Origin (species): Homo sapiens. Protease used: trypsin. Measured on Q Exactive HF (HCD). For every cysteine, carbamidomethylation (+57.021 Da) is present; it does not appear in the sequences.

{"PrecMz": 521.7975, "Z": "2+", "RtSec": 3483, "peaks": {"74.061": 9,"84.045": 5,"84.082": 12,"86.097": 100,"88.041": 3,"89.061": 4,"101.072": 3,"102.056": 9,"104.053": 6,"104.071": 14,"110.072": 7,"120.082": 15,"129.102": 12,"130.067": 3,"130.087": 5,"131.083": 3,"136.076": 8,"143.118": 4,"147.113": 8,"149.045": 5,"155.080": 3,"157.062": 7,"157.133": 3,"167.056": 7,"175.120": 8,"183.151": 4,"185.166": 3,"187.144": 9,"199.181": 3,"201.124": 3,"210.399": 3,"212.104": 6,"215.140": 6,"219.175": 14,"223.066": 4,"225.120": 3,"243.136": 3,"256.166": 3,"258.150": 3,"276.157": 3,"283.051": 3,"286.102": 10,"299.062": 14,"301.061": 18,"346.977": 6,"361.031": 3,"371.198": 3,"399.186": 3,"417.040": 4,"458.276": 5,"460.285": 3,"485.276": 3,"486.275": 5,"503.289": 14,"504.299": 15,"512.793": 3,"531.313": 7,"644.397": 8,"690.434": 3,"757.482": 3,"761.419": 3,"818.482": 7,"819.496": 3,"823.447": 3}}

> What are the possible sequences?
[Formyl]-QEILAALEK
Confidence: 90%
Lower-ranked matches: none found

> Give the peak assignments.
147.113 is y1 | 276.157 is y2 | 460.285 is y4 | 531.313 is y5 | 644.397 is y6 | 757.482 is y7 | 157.062 is b1 | 286.102 is b2 | 399.186 is b3 | 129.102 is y1-H2O | 130.087 is y1-NH3 | 258.150 is y2-H2O | 371.198 is a3 | 512.793 is prec-H2O++ | 256.166 is int LAA | 84.045 is immonium E-H2O | 84.082 is immonium K-NH3 | 86.097 is immonium L/I | 101.072 is immonium Q | 102.056 is immonium E

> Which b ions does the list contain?
b1, b2 and b3.